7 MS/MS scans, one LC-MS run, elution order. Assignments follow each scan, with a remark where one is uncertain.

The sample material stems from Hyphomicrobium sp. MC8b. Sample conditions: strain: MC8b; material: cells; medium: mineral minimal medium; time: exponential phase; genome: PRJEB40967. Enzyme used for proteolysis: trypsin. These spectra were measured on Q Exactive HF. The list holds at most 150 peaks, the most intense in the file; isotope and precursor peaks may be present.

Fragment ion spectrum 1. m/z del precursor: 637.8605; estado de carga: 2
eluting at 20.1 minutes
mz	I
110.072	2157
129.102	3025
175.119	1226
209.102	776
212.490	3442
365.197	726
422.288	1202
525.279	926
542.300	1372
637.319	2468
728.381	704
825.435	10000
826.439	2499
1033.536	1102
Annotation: [(110.072, "H immonium"), (175.119, "y1"), (209.102, "int. AH"), (525.279, "y5-NH3"), (542.300, "y5"), (728.381, "y6"), (825.435, "y7"), (826.439, "y7 iso1"), (1033.536, "y9")]
Best match: LKAHPWPGNVR
Estimated confidence: probable
Calculated mass: 1273.7044 Da; Intensity explained: 66%; Backbone bonds with an ion: 5 of 10; Precursor neutral mass: 1273.706 Da

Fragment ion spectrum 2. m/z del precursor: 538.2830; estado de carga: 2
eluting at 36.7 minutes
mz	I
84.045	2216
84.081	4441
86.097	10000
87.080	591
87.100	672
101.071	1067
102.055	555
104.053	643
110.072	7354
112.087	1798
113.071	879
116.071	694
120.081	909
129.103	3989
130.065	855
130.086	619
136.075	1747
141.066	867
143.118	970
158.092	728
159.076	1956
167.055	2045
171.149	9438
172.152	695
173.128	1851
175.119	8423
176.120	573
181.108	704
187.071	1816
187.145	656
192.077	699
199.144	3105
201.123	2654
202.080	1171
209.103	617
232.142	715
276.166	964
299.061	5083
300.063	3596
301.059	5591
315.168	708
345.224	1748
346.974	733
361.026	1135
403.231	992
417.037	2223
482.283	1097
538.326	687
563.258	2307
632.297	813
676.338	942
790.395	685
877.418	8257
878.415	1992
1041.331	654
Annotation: [(86.097, "L/I immonium"), (87.100, "L/I immonium iso1"), (112.087, "R-NH3 immonium"), (158.092, "y1-NH3"), (171.149, "a2"), (172.152, "a2 iso1"), (175.119, "y1"), (176.120, "y1 iso1"), (199.144, "b2"), (202.080, "int. SN"), (315.168, "int. SNL"), (403.231, "y3"), (563.258, "y4"), (676.338, "y5"), (790.395, "y6"), (877.418, "y7"), (878.415, "y7 iso1")]
Best match: VVSNLC(+57.02)LDR
Estimated confidence: probable
Calculated mass: 1074.5492 Da; Intensity explained: 44%; Backbone bonds with an ion: 6 of 8; Precursor neutral mass: 1074.551 Da

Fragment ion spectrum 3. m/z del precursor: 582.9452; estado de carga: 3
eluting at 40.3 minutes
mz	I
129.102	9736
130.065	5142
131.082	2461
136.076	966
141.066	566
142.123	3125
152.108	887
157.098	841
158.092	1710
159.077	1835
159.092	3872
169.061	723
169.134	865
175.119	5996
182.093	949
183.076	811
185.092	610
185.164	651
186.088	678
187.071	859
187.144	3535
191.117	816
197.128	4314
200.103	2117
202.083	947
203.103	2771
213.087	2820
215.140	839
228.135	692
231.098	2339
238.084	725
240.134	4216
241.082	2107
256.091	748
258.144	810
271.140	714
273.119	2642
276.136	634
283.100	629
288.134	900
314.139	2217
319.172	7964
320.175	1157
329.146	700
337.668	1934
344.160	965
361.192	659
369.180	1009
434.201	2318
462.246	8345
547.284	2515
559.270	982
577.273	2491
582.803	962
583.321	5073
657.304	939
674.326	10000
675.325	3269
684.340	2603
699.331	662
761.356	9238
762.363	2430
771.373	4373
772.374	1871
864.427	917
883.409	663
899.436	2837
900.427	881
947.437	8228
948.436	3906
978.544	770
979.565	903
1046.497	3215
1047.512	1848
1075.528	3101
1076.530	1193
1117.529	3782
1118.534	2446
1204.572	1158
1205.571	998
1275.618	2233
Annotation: nothing assigned
Best match: unassigned
Precursor neutral mass: 1745.814 Da

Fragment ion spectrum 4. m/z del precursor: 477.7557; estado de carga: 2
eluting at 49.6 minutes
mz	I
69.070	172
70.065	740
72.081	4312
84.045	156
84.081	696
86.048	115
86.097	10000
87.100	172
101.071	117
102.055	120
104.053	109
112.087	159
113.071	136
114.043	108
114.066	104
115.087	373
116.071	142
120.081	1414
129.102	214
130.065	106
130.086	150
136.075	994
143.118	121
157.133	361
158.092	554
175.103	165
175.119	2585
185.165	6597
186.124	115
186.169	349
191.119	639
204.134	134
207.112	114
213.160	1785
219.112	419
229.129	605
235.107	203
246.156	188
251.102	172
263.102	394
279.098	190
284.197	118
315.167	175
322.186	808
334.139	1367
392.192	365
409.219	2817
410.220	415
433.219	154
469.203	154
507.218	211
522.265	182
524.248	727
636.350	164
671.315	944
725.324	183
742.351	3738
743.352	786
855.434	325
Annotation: [(72.081, "V immonium"), (86.097, "L/I immonium"), (87.100, "L/I immonium iso1"), (112.087, "R-NH3 immonium"), (120.081, "F immonium"), (158.092, "y1-NH3"), (175.119, "y1"), (185.165, "a2"), (186.169, "a2 iso1"), (191.119, "int. FA-CO"), (207.112, "int. SF-CO"), (213.160, "b2"), (219.112, "int. FA"), (229.129, "y2-NH3"), (235.107, "int. SF"), (246.156, "y2"), (263.102, "int. FD"), (334.139, "int. DFA"), (725.324, "y6-NH3"), (742.351, "y6"), (743.352, "y6 iso1"), (855.434, "y7")]
Best match: VISFDFAR
Estimated confidence: uncertain
Precursor neutral mass: 953.497 Da

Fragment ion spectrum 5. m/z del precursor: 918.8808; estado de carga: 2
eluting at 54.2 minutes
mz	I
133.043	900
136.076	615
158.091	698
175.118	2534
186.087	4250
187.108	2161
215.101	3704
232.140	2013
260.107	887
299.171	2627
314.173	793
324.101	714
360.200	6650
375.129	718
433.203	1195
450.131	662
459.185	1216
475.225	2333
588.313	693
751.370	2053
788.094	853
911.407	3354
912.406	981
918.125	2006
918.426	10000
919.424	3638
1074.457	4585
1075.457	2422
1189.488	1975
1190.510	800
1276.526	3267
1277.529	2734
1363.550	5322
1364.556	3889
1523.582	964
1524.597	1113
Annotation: nothing assigned
Best match: unassigned
Precursor neutral mass: 1835.747 Da

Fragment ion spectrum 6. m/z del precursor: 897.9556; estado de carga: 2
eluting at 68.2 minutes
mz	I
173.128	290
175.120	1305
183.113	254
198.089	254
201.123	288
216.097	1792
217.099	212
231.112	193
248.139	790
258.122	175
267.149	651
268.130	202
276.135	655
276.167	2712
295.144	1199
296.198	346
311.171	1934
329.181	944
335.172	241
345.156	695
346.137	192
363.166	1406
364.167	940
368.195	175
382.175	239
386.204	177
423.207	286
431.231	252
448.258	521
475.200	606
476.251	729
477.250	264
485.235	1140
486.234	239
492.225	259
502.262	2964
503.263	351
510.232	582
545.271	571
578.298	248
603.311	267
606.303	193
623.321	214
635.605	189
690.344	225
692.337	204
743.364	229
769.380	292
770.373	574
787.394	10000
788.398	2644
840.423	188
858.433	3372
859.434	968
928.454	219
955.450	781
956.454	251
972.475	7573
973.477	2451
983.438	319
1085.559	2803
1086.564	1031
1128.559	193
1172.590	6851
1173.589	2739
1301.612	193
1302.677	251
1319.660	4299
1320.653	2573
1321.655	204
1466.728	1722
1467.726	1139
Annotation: nothing assigned
Best match: no confident match
Precursor neutral mass: 1793.897 Da

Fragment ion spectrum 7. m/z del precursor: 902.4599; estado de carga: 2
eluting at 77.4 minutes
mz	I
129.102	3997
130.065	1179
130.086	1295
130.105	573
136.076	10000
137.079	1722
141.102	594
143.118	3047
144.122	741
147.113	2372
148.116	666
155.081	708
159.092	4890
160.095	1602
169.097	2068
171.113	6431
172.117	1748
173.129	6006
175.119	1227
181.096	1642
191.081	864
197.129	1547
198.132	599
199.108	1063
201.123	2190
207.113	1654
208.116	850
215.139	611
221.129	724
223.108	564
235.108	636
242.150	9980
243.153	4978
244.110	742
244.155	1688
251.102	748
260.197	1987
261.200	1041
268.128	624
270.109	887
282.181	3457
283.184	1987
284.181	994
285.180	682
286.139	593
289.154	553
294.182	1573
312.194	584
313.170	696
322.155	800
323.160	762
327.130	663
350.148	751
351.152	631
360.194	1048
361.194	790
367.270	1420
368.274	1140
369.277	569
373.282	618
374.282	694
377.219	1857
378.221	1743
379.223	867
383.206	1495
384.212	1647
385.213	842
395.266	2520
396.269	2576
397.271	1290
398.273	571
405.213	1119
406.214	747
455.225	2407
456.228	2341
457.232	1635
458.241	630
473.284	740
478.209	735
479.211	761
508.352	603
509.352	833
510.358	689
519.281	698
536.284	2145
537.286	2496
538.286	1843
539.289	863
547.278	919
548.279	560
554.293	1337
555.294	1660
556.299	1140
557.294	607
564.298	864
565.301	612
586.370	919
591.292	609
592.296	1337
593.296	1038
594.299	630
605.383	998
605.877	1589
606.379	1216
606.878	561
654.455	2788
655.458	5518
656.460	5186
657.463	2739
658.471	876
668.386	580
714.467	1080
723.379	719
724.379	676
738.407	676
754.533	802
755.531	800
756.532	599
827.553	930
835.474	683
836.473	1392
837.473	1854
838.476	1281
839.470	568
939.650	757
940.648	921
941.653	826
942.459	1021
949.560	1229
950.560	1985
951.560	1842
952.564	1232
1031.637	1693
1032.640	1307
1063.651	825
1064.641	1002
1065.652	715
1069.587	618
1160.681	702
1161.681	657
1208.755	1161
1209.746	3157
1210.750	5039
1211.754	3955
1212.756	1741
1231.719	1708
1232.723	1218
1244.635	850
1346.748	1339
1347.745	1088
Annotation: nothing assigned
Best match: unidentified
Precursor neutral mass: 1802.905 Da